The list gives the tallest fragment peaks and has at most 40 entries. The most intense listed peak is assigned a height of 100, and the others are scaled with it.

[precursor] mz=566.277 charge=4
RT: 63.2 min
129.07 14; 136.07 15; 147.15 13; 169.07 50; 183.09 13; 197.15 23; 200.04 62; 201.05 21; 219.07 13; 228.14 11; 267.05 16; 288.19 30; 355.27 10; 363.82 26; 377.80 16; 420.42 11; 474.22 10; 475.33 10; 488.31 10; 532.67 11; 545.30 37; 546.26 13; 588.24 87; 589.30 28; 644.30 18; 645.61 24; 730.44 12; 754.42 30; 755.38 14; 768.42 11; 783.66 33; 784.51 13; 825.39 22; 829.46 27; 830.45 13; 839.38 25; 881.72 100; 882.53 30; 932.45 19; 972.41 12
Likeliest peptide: FRYQDDFLLDESECRVVK
Probability: 0.99
Alternatives: nothing close
PTMs: none
Molecular formula: C100H152N26O32S
Calculated mass: 2261.0787 Da
Cleavages seen: 5 of 17
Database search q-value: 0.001
Protein match: Serine/threonine-protein kinase DCLK1 (Dclk1, Q9JLM8)
Location: 263-280
Protein's organism: Mus musculus
Observed mass: 2261.079 Da
Ion assignments: 881.72 [b14^2+], 825.39 [b6], 932.45 [y8-NH3], 136.07 [Y immonium], 129.07 [y1-H2O], 147.15 [y1], 972.41 [b7], 532.67 [y9^2+], 228.14 [y2-H2O]

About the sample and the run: The specimen is from Mus musculus. Conditions of this sample: strain: Swiss; material: brain synaptic membrane fraction; time: postnatal day 15. The sample was digested using trypsin. The spectra come from Orbitrap Fusion, and fragmentation was by HCD. Fragment m/z values are accurate only to about 0.5.